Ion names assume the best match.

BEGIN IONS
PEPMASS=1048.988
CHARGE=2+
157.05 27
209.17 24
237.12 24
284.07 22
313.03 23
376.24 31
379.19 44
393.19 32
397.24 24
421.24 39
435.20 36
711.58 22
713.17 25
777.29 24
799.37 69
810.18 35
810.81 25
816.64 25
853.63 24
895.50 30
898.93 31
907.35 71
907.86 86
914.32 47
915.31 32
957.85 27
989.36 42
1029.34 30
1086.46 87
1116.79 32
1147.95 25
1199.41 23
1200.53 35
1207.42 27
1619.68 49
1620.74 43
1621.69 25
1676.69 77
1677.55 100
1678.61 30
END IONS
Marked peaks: y9 1086.46, y15^2 907.86, y14 1676.69, y6 799.37, y13 1619.68, y7 914.32, y3 379.19, y13 isotope 1620.74, b4 421.24, y13^2 810.18, y7 isotope 915.31, y8 1029.34, y1-H2O or a2 157.05, y10 1199.41, b3 284.07
Likeliest peptide: ALVHGPC[Carbamidomethyl]YIGDDC[Carbamidomethyl]FIGFR (99%)
Modifications: carbamidomethylation on C7 and carbamidomethylation on C13 | Chemical formula: C94H137N25O26S2 | Matched intensity: 47% | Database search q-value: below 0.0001 | Source protein: Carboxysome assembly protein CcmM (Tery_3849, Q10XY3) | Residues: 104-121 | Species: Trichodesmium erythraeum | Precursor neutral mass: 2095.961 Da

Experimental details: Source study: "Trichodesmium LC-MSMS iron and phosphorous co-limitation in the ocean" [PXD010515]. The sample originates from Trichodesmium erythraeum IMS101. Experimental condition: strain: IMS101. Proteolysis: trypsin. Measurements were performed with Orbitrap Fusion as the instrument. Expect fragment mass errors of up to 0.5 m/z.